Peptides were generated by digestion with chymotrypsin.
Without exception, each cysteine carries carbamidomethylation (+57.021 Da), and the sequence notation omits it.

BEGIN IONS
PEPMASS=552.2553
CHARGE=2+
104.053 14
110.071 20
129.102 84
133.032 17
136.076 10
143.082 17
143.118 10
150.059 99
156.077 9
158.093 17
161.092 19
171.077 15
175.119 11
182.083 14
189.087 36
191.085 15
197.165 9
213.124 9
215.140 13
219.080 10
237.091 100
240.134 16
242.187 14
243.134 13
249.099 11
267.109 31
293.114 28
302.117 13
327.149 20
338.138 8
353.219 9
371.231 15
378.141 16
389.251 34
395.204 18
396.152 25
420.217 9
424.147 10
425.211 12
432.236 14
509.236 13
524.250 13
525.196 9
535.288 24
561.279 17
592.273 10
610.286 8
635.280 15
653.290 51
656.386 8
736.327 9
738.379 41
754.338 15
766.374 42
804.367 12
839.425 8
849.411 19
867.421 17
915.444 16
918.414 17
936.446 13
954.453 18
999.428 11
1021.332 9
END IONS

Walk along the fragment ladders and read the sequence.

The neutral mass is 1102.496 Da for the 2+ precursor at m/z 552.2553.

y-ion series, C-terminus onward, starting at 19.018 (water plus a proton):
y1 150.059: +131.041 = M
y2 237.091: +87.032 = S
y3 338.138: +101.047 = T
Mass difference, last y ion to MH+: 765.37 = a gap of unknown composition

b series, N-terminal end first, starting from the mass of a proton (1.007):
b? 395.204: +394.197 = a gap of unknown composition
b? 524.250: +129.046 = E
b? 653.290: +129.040 = E
b? 766.374: +113.084 = L/I
b? 867.421: +101.047 = T
b? 954.453: +87.032 = S
From the last b ion up to MH+ less water: 131.04 = M

Result: (394.197 Da)EELTSM, incomplete where a mass is shown. L stands for leucine or isoleucine, which have the same mass.

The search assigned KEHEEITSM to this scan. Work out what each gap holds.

394.197 Da is KEH, whose residues add up to 394.196.
Whole peptide: calculated 1102.496 Da, measured 1102.496.

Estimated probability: 99%
Peak labels: y1 (150.059) | y2 (237.091) | y3 (338.138) | b3 (395.204) | b4 (524.250) | b5 (653.290) | b5^2 (327.149) | b6 (766.374) | b7 (867.421) | b8 (954.453) | y2-18 (219.080) | b2-18 (240.134) | b5-18 (635.280) | b7-18 (849.411) | b7-18^2 (425.211) | b8-18 (936.446) | a6 (738.379) | a7 (839.425) | EHE-18 internal (378.141) | EHE internal (396.152) | HEEI internal (509.236) | EHEE internal (525.196) | imm(M) (104.053) | imm(H) (110.071)